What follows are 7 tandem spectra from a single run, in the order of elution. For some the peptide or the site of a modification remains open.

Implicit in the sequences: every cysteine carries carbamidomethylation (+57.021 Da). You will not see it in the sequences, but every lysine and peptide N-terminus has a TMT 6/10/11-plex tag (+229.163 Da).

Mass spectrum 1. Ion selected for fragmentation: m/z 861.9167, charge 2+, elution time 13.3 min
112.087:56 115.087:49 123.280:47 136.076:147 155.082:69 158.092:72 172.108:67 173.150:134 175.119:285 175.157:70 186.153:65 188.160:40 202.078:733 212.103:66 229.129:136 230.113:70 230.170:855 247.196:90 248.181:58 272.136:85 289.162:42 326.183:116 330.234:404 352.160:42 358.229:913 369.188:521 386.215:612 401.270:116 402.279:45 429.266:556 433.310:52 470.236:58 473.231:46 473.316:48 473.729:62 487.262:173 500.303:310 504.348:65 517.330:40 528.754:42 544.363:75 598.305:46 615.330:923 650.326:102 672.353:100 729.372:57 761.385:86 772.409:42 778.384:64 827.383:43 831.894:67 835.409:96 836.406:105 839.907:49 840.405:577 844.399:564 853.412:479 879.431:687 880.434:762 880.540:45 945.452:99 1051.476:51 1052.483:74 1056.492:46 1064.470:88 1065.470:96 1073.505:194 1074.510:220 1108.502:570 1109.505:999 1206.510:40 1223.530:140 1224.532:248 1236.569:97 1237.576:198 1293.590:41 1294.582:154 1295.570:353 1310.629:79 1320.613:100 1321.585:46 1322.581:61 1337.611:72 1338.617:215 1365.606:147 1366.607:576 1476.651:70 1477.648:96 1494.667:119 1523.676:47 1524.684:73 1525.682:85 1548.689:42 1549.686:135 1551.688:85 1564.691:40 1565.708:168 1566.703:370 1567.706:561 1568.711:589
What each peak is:
175.12 → y1 +R
289.16 → y3 +GG
386.22 → y4 +P
487.26 → y5 +T
650.33 → y6 +Y
778.38 → y7 +Q
879.43 → y8 +T
1051.48 → y10 +GD
1108.50 → y11 +G
1223.53 → y12 +D
1365.61 → y14 +AA
358.23 → b1 +Q
429.27 → b2 +A
500.30 → b3 +A
615.33 → b4 +D
672.35 → b5 +G
729.37 → b6 +G
844.40 → b7 +D
945.45 → b8 +T
1073.51 → b9 +Q
1236.57 → b10 +Y
1337.61 → b11 +T
158.09 → y1-17
272.14 → y3-17
369.19 → y4-17
470.24 → y5-17
1206.51 → y12-17
598.31 → b4-17
330.23 → a1
401.27 → a2
155.08 → PG internal
212.10 → PGG internal
230.11 → TQ internal
112.09 → R-17 immonium
136.08 → Y immonium
230.17 → intact tag
880.43 → y8 M+1
1074.51 → b9 M+1
Peptide: QAADGGDTQYTPGGR 0.99

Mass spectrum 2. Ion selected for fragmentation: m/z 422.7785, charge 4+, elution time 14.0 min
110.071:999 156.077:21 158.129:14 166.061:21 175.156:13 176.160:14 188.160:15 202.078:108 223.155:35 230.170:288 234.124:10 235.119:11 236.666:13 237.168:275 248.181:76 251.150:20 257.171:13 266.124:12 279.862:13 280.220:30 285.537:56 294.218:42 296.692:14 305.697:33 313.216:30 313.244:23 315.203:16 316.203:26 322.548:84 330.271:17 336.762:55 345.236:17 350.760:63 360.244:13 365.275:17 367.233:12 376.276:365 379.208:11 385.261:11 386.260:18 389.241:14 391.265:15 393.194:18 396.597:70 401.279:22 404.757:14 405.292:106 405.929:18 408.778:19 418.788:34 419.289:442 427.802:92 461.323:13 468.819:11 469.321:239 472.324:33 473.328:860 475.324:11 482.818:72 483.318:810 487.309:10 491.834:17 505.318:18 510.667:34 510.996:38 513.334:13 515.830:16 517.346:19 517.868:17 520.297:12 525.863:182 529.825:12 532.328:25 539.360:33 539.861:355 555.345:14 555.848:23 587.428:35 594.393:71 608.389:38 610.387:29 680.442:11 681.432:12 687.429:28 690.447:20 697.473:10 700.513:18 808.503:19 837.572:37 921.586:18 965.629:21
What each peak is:
376.28 → y1 +K
473.33 → y2 +P
237.17 → y2^2+
610.39 → y3 +H
305.70 → y3^2+
587.43 → b1 +K
294.22 → b1^2+
700.51 → b2 +I
350.76 → b2^2+
837.57 → b3 +H
419.29 → b3^2+
279.86 → b3^3+
965.63 → b4 +Q
483.32 → b4^2+
322.55 → b4^3+
539.86 → b5^2+ +L
360.24 → b5^3+
608.39 → b6^2+ +H
405.93 → b6^3+
223.16 → IH-28 internal
235.12 → HP internal
251.15 → IH internal
266.12 → HQ internal
379.21 → IHQ internal
110.07 → H immonium
230.17 → intact tag
Peptide: KIHQLHPK 0.99

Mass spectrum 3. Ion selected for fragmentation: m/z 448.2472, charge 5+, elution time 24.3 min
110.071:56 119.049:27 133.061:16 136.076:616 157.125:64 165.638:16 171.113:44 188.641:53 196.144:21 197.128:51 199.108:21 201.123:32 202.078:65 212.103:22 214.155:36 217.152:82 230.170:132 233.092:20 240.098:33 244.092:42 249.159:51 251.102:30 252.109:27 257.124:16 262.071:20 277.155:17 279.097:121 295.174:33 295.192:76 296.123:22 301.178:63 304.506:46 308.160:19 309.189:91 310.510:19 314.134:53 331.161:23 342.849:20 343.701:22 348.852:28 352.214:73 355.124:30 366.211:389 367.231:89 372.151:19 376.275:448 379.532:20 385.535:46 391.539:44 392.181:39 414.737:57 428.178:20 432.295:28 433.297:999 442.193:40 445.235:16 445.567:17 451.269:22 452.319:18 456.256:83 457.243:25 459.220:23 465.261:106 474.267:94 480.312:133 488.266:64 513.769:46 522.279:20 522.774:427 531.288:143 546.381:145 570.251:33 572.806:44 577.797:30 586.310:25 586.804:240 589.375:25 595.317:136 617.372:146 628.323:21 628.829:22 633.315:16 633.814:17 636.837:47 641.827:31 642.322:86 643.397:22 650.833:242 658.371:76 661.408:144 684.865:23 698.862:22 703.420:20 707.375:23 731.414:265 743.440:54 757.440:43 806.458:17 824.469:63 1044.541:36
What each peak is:
376.28 → y1 +K
188.64 → y1^2+
433.30 → y2 +G
217.15 → y2^2+
546.38 → y3 +L
661.41 → y4 +D
824.47 → y5 +Y
367.23 → b1 +H
480.31 → b2 +I
617.37 → b3 +H
309.19 → b3^2+
731.41 → b4 +N
366.21 → b4^2+
414.74 → b5^2+ +P
465.26 → b6^2+ +T
310.51 → b6^3+
1044.54 → b7 +D
522.77 → b7^2+
348.85 → b7^3+
586.80 → b8^2+ +Q
391.54 → b8^3+
650.83 → b9^2+ +Q
707.38 → b10^2+ +I
643.40 → y4-18
806.46 → y5-18
456.26 → b6-18^2+
513.77 → b7-18^2+
577.80 → b8-18^2+
641.83 → b9-18^2+
642.32 → b9-17^2+
698.86 → b10-17^2+
452.32 → a2
589.38 → a3
703.42 → a4
171.11 → LG internal
199.11 → PT internal
212.10 → NP internal
244.09 → DQ internal
249.16 → IY-28 internal
251.10 → YD-28 internal
252.11 → HN internal
257.12 → QQ internal
277.16 → IY internal
279.10 → YD internal
296.12 → PTD-18 internal
314.13 → PTD internal
372.15 → DQQ internal
392.18 → IYD internal
428.18 → NPTD internal
442.19 → PTDQ internal
570.25 → PTDQQ internal
110.07 → H immonium
136.08 → Y immonium
230.17 → intact tag
Peptide: HIHNPTDQQIYDLGK 0.50; HLHNPTDQQIYDLGK 0.50
Leucine and isoleucine cannot be told apart here.

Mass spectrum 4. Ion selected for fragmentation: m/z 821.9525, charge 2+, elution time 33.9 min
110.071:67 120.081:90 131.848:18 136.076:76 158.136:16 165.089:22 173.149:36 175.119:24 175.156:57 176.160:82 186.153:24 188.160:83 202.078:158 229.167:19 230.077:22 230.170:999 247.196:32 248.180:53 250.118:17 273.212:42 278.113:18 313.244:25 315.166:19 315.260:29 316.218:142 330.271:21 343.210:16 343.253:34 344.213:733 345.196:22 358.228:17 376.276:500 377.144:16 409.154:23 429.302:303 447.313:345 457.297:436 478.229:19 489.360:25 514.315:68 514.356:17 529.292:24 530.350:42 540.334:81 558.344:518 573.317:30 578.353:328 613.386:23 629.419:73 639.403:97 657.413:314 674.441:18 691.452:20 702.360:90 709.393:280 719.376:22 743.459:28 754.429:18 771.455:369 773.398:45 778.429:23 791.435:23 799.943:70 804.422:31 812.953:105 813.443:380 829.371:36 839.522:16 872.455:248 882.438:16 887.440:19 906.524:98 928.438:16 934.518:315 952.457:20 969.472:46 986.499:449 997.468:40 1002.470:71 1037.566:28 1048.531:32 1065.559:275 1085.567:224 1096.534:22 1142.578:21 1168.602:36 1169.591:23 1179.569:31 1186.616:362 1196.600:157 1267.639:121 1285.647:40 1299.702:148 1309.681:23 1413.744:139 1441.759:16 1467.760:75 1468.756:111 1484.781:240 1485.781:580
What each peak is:
376.28 → y1 +K
447.31 → y2 +A
578.35 → y3 +M
709.39 → y4 +M
872.46 → y5 +Y
986.50 → y6 +N
1085.57 → y7 +V
1186.62 → y8 +T
1299.70 → y9 +I
344.21 → b1 +N
457.30 → b2 +I
558.34 → b3 +T
657.41 → b4 +V
771.46 → b5 +N
934.52 → b6 +Y
1065.56 → b7 +M
1196.60 → b8 +M
1267.64 → b9 +A
969.47 → y6-17
1168.60 → y8-18
1169.59 → y8-17
540.33 → b3-18
639.40 → b4-18
754.43 → b5-17
1048.53 → b7-17
1179.57 → b8-17
316.22 → a1
429.30 → a2
530.35 → a3
629.42 → a4
743.46 → a5
906.52 → a6
1037.57 → a7
812.95 → parent-18^2+
813.44 → parent-17^2+
250.12 → NY-28 internal
278.11 → NY internal
315.17 → TVN internal
409.15 → NYM internal
478.23 → TVNY internal
136.08 → Y immonium
230.17 → intact tag
Peptide: NITVNYMMAK 0.99

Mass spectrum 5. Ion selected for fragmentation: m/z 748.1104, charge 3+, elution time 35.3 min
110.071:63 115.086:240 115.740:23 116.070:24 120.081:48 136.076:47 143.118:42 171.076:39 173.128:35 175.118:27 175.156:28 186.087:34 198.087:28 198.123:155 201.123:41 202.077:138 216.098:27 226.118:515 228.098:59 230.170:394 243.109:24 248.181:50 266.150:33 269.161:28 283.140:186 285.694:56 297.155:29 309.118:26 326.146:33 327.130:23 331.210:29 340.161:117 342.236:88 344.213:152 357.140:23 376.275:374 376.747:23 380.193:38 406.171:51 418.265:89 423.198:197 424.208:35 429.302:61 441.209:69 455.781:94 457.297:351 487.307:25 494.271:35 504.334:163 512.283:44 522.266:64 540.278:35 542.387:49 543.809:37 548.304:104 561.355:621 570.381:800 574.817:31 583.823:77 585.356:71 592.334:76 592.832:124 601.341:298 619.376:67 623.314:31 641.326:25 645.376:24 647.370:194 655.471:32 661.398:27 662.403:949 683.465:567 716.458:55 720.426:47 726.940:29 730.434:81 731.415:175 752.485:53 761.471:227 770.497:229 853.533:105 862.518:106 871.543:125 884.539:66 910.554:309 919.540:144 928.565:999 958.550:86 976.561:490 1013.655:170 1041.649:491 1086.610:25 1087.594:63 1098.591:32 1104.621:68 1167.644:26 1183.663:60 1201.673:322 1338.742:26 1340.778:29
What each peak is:
376.28 → y1 +K
504.33 → y2 +Q
561.36 → y3 +G
662.40 → y4 +T
761.47 → y5 +V
862.52 → y6 +T
919.54 → y7 +G
976.56 → y8 +G
1104.62 → y9 +Q
1201.67 → y10 +P
601.34 → y10^2+
344.21 → b1 +N
457.30 → b2 +L
570.38 → b3 +L
683.47 → b4 +I
770.50 → b5 +S
871.54 → b6 +T
928.57 → b7 +G
1041.65 → b8 +I
487.31 → y2-17
645.38 → y4-17
958.55 → y8-18
1086.61 → y9-18
1087.59 → y9-17
543.81 → y9-18^2+
1183.66 → y10-18
592.33 → y10-18^2+
592.83 → y10-17^2+
752.49 → b5-18
853.53 → b6-18
910.55 → b7-18
429.30 → a2
542.39 → a3
655.47 → a4
1013.66 → a8
173.13 → IS-28 internal
186.09 → QG internal
198.09 → GGT-18 internal
198.12 → PQ-28 internal
201.12 → IS internal
216.10 → GGT internal
226.12 → PQ internal
243.11 → QGG internal
283.14 → PQG internal
340.16 → PQGG internal
441.21 → PQGGT internal
540.28 → PQGGTV internal
230.17 → intact tag
Peptide: NLLISTGIPQGGTVTGQK 0.99

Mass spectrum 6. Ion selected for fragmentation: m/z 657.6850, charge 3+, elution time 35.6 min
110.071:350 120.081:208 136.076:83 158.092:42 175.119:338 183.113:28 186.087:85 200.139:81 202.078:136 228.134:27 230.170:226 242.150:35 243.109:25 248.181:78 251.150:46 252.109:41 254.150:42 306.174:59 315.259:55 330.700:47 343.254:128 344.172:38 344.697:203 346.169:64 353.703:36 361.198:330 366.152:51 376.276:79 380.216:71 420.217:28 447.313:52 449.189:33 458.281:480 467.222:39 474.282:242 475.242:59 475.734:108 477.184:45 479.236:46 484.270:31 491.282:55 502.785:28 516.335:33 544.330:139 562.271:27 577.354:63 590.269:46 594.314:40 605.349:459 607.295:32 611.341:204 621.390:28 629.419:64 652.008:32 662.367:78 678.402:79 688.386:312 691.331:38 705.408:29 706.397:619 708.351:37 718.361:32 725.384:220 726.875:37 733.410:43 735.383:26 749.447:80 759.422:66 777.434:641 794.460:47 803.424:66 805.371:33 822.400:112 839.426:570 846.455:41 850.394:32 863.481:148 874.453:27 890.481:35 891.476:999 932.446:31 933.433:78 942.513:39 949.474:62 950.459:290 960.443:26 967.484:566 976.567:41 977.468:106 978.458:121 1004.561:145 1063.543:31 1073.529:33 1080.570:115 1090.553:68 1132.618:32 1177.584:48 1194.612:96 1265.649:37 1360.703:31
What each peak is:
175.12 → y1 +R
361.20 → y2 +W
474.28 → y3 +L
611.34 → y4 +H
306.17 → y4^2+
725.38 → y5 +N
839.43 → y6 +N
420.22 → y6^2+
967.48 → y7 +Q
1080.57 → y8 +I
1194.61 → y9 +N
1265.65 → y10 +A
343.25 → b1 +L
458.28 → b2 +D
605.35 → b3 +F
706.40 → b4 +T
777.43 → b5 +A
891.48 → b6 +N
1004.56 → b7 +I
1132.62 → b8 +Q
1360.70 → b10 +NN
158.09 → y1-17
344.17 → y2-17
594.31 → y4-17
708.35 → y5-17
822.40 → y6-17
950.46 → y7-17
475.73 → y7-17^2+
1063.54 → y8-17
1177.58 → y9-17
688.39 → b4-18
759.42 → b5-18
874.45 → b6-17
315.26 → a1
577.35 → a3
678.40 → a4
863.48 → a6
976.57 → a7
652.01 → parent-17^3+
186.09 → AN internal
200.14 → NI-28 internal
228.13 → NI internal
242.15 → IQ internal
243.11 → QN internal
251.15 → HL internal
252.11 → NH internal
366.15 → NNH internal
479.24 → NNHL internal
110.07 → H immonium
120.08 → F immonium
230.17 → intact tag
Peptide: LDFTANIQNNHLWR 0.99

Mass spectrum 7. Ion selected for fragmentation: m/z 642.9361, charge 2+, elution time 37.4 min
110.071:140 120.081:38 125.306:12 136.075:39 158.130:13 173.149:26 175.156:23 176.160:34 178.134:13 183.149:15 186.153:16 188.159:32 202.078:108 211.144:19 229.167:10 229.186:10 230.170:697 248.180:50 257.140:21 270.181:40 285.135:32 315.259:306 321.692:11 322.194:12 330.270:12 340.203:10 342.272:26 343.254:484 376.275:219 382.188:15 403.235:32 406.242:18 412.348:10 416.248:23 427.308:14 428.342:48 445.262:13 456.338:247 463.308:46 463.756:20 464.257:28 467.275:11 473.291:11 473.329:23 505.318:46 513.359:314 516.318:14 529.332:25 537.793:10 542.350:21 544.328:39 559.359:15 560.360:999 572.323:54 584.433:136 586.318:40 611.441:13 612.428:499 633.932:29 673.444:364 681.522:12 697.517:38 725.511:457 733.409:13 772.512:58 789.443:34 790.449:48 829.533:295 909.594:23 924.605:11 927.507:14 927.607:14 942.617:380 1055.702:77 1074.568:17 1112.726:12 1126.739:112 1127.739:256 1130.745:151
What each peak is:
376.28 → y1 +K
463.31 → y2 +S
560.36 → y3 +P
673.44 → y4 +L
772.51 → y5 +V
829.53 → y6 +G
942.62 → y7 +L
343.25 → b1 +I
456.34 → b2 +L
513.36 → b3 +G
612.43 → b4 +V
725.51 → b5 +L
909.59 → b7 +PS
542.35 → y3-18
924.61 → y7-18
315.26 → a1
428.34 → a2
584.43 → a4
697.52 → a5
633.93 → parent-18^2+
183.15 → LP-28 internal
211.14 → LP internal
270.18 → LGV internal
230.17 → intact tag
Peptide: ILGVLPSK 0.99

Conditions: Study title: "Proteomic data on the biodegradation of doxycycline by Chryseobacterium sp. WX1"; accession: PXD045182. Sample source (organism): Chryseobacterium sp. P567. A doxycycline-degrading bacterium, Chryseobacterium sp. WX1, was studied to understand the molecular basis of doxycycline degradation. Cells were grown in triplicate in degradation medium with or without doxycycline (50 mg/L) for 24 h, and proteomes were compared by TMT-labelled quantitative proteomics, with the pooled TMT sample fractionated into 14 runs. Experimental condition: strain: WX1; material: cells; time: 24 h; medium: doxycycline degradation medium. For digestion, trypsin was used. Tandem mass spectra were obtained on Orbitrap Exploris 480 by means of HCD fragmentation.